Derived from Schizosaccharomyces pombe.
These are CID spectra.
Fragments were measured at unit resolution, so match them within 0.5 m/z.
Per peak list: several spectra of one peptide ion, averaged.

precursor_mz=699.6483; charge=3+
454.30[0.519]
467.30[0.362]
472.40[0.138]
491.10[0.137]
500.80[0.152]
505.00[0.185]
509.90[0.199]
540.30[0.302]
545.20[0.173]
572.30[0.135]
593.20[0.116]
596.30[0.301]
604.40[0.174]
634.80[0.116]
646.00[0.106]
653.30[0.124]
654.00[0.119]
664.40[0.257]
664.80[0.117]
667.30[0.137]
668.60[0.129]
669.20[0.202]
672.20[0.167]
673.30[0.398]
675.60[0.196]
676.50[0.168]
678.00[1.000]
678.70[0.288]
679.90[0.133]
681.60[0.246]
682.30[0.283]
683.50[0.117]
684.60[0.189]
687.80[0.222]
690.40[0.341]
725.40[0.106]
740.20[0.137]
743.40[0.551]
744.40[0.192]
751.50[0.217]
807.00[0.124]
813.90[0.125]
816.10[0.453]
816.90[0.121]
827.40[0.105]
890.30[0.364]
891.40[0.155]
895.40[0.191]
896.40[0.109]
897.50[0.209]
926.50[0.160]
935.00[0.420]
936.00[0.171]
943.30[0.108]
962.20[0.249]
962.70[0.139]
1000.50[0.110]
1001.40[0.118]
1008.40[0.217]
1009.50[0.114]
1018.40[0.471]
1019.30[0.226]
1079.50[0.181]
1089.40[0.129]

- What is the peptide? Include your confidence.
  1. DIDKFEM[Oxidation]IAQM[Oxidation]FEYER - 0.99

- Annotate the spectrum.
  - 678.00: b11++
- 743.40: y5
- 454.30: b4-H2O
- 1018.40: y7
- 816.10: b13++
- 935.00: y14++
- 890.30: y6
- 467.30: y3
- 540.30: b9++
- 596.30: y4
- 962.20: b15++
- 1019.30: y7 M+1
- 1008.40: b8
- 751.50: b12++
- 897.50: b14++
- 675.60: y10++
- 744.40: y5 M+1
- 895.40: b7
- 505.00: b8++
- 1079.50: b9
- 604.40: b10++
- 545.20: y8++
- 891.40: y6 M+1
- 1089.40: y8
- 1009.50: b8 M+1
- 896.40: b7 M+1